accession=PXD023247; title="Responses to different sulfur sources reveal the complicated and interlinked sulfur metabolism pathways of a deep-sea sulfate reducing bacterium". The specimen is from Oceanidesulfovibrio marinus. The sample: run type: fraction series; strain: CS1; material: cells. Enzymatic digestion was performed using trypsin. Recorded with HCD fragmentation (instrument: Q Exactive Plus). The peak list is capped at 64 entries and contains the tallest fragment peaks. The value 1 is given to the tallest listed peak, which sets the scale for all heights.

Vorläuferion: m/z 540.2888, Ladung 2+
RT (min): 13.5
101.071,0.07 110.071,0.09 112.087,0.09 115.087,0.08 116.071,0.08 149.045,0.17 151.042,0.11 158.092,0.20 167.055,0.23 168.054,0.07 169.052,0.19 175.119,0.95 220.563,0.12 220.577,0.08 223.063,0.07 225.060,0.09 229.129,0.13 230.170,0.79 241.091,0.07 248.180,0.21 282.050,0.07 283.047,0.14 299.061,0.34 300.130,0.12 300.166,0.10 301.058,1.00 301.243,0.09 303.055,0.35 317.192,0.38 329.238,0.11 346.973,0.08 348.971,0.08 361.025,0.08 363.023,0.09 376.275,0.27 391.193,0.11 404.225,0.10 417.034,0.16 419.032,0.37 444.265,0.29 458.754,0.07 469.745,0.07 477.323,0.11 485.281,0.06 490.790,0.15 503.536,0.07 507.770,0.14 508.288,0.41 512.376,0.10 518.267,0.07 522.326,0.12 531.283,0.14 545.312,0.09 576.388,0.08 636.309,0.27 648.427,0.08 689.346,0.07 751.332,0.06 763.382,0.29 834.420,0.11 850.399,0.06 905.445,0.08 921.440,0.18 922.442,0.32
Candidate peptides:
1. [+229.1629]-VDTW[+31.9898]AAR, probable, 90%
Modified residues: a TMT 6/10/11-plex tag on the N-terminus and dioxidation on W4
Formula: C44[13C]4H75N12[15N]O15
Calculated mass: 1078.5610 Da
Mass error: +1.9 ppm
Explained intensity: 36%
Organism: Oceanidesulfovibrio marinus
Neutral mass: 1078.563 Da
Annotation:
| m/z | ion |
|---|---|
| 175.119 | y(1) |
| 230.170 | cleaved tag |
| 317.192 | y(3) |
| 763.382 | b(4) |
| 444.265 | b(2) |
| 636.309 | y(5) |
| 158.092 | y(1)-NH3 |
| 531.283 | precursor-H2O²⁺ |
| 229.129 | y(2)-NH3 |
| 329.238 | b(1) |
| 834.420 | b(5) |
| 300.166 | y(3)-NH3 |
| 545.312 | b(3) |
| 301.243 | a(1) |
| 112.087 | R-NH3 immonium |
| 751.332 | y(6) |